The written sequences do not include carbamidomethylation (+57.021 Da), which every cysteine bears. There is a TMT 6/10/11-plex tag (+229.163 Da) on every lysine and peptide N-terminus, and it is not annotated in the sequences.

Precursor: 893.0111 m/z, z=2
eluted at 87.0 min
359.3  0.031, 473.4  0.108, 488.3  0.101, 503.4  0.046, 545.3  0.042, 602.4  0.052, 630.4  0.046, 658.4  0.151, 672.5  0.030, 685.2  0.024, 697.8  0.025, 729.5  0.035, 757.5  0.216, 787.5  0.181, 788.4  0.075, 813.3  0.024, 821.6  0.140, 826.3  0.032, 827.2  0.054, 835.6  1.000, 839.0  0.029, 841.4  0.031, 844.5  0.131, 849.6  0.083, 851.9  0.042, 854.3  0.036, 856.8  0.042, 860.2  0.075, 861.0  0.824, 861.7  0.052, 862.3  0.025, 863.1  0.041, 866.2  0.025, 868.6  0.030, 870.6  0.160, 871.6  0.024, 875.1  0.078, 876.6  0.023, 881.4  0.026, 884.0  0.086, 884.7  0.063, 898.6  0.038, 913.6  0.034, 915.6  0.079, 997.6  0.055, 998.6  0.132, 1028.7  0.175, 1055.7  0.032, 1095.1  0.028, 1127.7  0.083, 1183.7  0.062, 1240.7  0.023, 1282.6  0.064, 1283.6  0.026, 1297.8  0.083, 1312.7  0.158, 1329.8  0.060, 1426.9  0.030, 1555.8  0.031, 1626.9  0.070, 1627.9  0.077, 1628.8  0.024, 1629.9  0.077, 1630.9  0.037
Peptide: EEGLVLQGQEKP
Est. probability: 99%
PTMs: only the fixed ones
Chemical formula: C73[13C]8H135N17[15N]2O25
Monoisotopic mass: 1784.0086 Da
Matched intensity: 55%
Bonds covered: 11 of 11
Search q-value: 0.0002
Neutral mass: 1784.008 Da
Fragment matches: 835.6 (b11++) | 757.5 (b5) | 787.5 (y5) | 1028.7 (y7) | 870.6 (b6) | 1312.7 (b10) | 658.4 (b4) | 998.6 (b7) | 473.4 (y2) | 488.3 (b2) | 884.0 (precursor-H2O++) | 1297.8 (y10) | 1127.7 (y8) | 915.6 (y6) | 788.4 (y5 M+1) | 1183.7 (b9) | 602.4 (y3) | 630.4 (a4) | 545.3 (b3) | 898.6 (y6-NH3) | 729.5 (a5) | 1055.7 (b8) | 359.3 (b1) | 1426.9 (y11) | 871.6 (b6 M+1) | 1240.7 (y9)

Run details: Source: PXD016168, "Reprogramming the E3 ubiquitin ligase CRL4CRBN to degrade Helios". Taxonomy: Homo sapiens. Recorded for this sample: run type: fraction series; strain: Jurkat; material: cells; health: T-cell acute lymphoblastic leukemia cell line; time: 4 hours; tmt channels: vehicle (DMSO) x3, ALV1 1 µM, ALV2 1 µM; fraction: 24. The protease here was trypsin. Fragmentation: CID; instrument: Orbitrap Fusion Lumos. Low-resolution MS/MS; allow 0.5 m/z on fragment masses.